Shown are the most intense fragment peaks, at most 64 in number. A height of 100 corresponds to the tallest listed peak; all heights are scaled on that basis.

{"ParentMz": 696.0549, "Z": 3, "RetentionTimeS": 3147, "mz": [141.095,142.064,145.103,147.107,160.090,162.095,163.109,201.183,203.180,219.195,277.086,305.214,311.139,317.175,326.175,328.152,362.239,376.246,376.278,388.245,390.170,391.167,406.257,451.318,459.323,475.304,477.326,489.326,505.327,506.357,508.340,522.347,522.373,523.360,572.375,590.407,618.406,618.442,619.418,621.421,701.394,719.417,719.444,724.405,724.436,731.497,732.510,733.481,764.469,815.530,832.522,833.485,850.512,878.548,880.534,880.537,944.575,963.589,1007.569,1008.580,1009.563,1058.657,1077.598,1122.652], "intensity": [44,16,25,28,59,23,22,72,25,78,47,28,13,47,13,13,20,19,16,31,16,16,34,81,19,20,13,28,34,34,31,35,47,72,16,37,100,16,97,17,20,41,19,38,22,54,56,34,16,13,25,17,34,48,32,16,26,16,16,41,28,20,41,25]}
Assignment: (itraq8)-ALTELMNWVSEGK(itraq8)
Estimated probability: 99%
Mods: an iTRAQ 8-plex tag on the N-terminus and an iTRAQ 8-plex tag on K13 | Chemical formula: C79[13C]14H152N22[15N]2O27S | Monoisotopic mass: 2085.1390 Da | Matched intensity: 18% | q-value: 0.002 | From protein: Prostaglandin reductase 1 (Ptgr1, Q91YR9) | Taxon: Mus musculus | Precursor neutral mass: 2085.143 Da | Order not fixed by the main ion series: T3-E4, M6-N7, W8-V9, S10-E11
Labelled peaks: 305.214 (tag ion), 376.246 (b1), 451.318 (y1), 489.326 (b2), 508.340 (y2), 572.375 (b3-H2O), 719.417 (b4), 724.405 (y4), 832.522 (b5), 1009.563 (y6), 1077.598 (b7)

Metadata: The biological source of the sample is Mus musculus. Sample details: material: cultured fibroblast cells; time: 24 h treatment; medium: DMEM with 10% fetal bovine serum; mixed in run: normal NIH-3T3 and Ras-transformed NIH-3T3 cells treated with vehicle (DMSO), geldanamycin, PU-H71 or pochoxime A. enzyme=trypsin. The data come from TripleTOF 5600.